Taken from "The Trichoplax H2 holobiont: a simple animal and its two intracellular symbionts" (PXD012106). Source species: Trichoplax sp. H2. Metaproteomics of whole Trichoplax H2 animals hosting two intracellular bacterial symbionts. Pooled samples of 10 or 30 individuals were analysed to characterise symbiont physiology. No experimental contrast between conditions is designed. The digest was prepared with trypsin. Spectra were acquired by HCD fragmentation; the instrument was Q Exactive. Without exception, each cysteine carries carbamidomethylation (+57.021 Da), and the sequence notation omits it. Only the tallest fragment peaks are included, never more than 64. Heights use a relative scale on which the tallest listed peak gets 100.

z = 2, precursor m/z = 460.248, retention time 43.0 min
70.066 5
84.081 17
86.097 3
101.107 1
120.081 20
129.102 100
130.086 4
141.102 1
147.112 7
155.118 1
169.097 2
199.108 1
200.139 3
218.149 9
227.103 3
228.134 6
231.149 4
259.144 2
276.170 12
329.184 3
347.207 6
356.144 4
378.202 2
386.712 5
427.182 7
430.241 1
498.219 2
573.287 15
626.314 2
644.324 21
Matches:
  FKAPEEAK, high
PTMs: none
Intensity explained: 93%
Backbone bonds with an ion: 5 of 7
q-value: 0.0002
Observed mass: 918.481 Da
Peaks accounted for: 70.066: Imm-P | 84.081: Imm-K-NH3 | 101.107: Imm-K | 120.081: Imm-F | 129.102: y1-H2O | 130.086: y1-NH3 | 141.102: internal AP-CO | 147.112: y1 | 169.097: internal AP | 199.108: internal PE-CO | 200.139: y2-H2O | 218.149: y2 | 227.103: internal PE | 259.144: b2-NH3 | 276.170: b2 | 329.184: y3-H2O | 347.207: b3 | 356.144: internal PEE | 378.202: y7-NH3++ | 386.712: y7++ | 427.182: internal APEE | 573.287: y5 | 626.314: y6-H2O | 644.324: y6